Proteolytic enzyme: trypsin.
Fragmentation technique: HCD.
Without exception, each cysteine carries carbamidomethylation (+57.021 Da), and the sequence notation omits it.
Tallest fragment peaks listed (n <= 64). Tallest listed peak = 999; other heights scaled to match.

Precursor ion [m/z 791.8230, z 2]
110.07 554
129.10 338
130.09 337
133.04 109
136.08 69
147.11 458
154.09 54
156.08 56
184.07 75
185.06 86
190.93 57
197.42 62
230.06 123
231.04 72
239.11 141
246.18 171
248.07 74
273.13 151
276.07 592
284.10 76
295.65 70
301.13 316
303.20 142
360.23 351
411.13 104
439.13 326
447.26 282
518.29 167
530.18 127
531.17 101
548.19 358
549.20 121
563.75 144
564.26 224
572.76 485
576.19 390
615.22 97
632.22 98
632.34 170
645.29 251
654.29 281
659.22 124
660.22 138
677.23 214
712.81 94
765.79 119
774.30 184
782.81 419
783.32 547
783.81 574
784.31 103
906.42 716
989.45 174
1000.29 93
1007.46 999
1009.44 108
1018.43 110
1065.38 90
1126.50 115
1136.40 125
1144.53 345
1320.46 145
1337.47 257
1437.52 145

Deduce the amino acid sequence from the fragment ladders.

The neutral mass of the precursor (m/z 791.8230, 2+) is 1581.631 Da.

The y series goes from the C-terminus, and its starting value is water plus a proton (19.018):
y1 147.11: +128.09 = K
y2 246.18: +99.07 = V
y3 303.20: +57.02 = G
y4 360.23: +57.03 = G
y5 447.26: +87.03 = S
y6 518.29: +71.03 = A
y7 632.34: +114.05 = N
y9 906.42: +274.08 = a gap that could be C(+57.02) + N
y10 1007.46: +101.04 = T
y11 1144.53: +137.07 = H
Step from the last y ion to MH+: 438.11 = a stretch of undetermined residues

Take a proton (1.007) as the start and read the b series from the N-terminus:
b2 276.07: +275.06 = a gap that could be C(+57.02) + D
b3 439.13: +163.06 = Y
b4 576.19: +137.06 = H
b5 677.23: +101.04 = T
b(n) 1136.40: +459.17 = a stretch of undetermined residues
b(n) 1337.47: +201.07 = a gap that could be N + S
Step from the last b ion to MH+ less water: 227.16 = a gap that could be A + R, or K + V

Combined: (275.06 Da)YHT(274.08 Da)NASGGVK. These steps give only the mass of each gap.

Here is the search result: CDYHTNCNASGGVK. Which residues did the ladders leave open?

The gap of 275.06 is C(cam)D, calculated 275.058.
The gap of 274.08 is NC(cam), calculated 274.074.
Calculated mass 1581.630 Da; observed 1581.631 Da.

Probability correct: 99%
Labelled peaks: 110.07 (imm H) | 129.10 (y1-H2O+) | 130.09 (y1-NH3+) | 133.04 (a1+) | 136.08 (imm Y) | 147.11 (y1+) | 239.11 (internal HT) | 246.18 (y2+) | 248.07 (a2+) | 273.13 (internal YH-CO) | 276.07 (b2+) | 301.13 (internal YH) | 303.20 (y3+) | 360.23 (y4+) | 411.13 (a3+) | 439.13 (b3+) | 447.26 (y5+) | 518.29 (y6+) | 563.75 (y11-H2O++) | 564.26 (y11-NH3++) | 572.76 (y11++) | 576.19 (b4+) | 632.22 (b11-NH3++) | 632.34 (y7+) | 645.29 (y12-H2O++) | 654.29 (y12++) | 659.22 (b5-H2O+) | 660.22 (b12-H2O++) | 677.23 (b5+) | 782.81 (p-H2O++) | 783.32 (p-NH3++) | 783.81 (p-NH3++ isotope) | 906.42 (y9+) | 989.45 (y10-H2O+) | 1007.46 (y10+) | 1126.50 (y11-H2O+) | 1136.40 (b9+) | 1144.53 (y11+) | 1337.47 (b12+)